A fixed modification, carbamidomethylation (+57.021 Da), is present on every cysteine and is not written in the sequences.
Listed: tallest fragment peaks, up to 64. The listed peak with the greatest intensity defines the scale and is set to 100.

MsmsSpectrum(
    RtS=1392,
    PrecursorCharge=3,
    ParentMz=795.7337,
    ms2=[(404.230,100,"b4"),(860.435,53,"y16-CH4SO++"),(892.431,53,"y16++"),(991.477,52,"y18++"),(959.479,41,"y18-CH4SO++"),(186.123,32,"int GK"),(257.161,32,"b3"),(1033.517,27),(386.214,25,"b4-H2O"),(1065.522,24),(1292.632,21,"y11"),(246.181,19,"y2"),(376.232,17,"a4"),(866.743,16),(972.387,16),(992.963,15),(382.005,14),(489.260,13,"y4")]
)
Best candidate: AGKFPTPVSHAEDM[Oxidation]ANKVNEVK
Estimated confidence: 90%
Alternatives: -
Mods: oxidation on M14
Molecular formula: C103H165N29O34S
Calculated mass: 2384.1794 Da
Mass error: -0.1 ppm
Cleavages seen: 6 of 21

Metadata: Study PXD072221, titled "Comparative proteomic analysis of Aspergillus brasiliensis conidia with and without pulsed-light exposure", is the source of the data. Source organism: Aspergillus brasiliensis CBS 101740. The sample: strain: CBS 101740; material: conidia; treatment: pulsed light; dose: 1.24 J/cm2. Enzyme used for proteolysis: trypsin. Spectra from Q Exactive HF.